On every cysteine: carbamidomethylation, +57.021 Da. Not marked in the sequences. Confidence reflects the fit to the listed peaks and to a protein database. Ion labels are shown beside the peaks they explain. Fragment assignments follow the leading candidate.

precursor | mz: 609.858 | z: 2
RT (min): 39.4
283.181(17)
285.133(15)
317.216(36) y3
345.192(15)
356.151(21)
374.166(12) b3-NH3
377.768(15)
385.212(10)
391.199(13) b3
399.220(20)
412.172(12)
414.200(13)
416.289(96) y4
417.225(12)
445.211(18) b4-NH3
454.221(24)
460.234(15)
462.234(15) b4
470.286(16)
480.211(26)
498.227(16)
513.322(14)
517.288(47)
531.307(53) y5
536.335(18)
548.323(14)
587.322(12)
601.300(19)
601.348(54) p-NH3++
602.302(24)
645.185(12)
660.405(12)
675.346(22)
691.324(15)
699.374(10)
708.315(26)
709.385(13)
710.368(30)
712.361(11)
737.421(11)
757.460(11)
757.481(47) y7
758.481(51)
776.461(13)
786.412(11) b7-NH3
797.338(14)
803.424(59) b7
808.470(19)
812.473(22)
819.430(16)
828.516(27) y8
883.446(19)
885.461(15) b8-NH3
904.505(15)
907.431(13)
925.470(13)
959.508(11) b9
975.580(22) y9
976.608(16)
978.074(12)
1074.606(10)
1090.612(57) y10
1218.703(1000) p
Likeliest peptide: KDFAIIDVGLK
Certainty: 0.99
Formula: C57H95N13O16
Calculated mass: 1217.7020 Da
Cleavages seen: 8 of 10
Protein: 30S ribosomal protein S1 (CCNA_03702, A0A0H3CCW5)
Peptide ends: one end was not made by the enzyme

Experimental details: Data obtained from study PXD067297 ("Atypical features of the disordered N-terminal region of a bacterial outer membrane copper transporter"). The sample was sourced from Caulobacter vibrioides NA1000. Experimental condition: strain: NA1000; medium: PYE. The protease used was trypsin. For these measurements the instrument was timsTOF Pro.